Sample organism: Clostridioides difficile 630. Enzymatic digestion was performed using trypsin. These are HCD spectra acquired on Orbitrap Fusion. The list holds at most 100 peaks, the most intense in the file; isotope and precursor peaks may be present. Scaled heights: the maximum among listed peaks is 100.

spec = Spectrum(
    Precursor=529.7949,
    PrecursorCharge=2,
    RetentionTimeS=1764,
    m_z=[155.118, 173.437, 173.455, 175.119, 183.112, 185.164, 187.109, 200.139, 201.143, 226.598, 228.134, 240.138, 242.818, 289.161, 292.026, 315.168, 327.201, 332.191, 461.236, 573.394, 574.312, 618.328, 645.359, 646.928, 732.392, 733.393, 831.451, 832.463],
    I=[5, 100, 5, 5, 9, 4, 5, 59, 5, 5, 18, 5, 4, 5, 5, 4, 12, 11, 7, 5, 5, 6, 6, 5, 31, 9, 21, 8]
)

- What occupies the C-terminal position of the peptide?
  Residue: lysine (K).

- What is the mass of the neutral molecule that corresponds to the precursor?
  1057.575 Da. Working: subtract the proton mass 1.00728 from the m/z, then multiply by 2.

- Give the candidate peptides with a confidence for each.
  NLVSALENAK
Confidence: firm, 99%

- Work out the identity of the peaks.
  internal-VS 187.109, a2 200.139, a2+i 201.143, b2 228.134, y3-NH3 315.168, b3 327.201, y3 332.191, y4 461.236, y5 574.312, y6 645.359, y7 732.392, y7+i 733.393, y8 831.451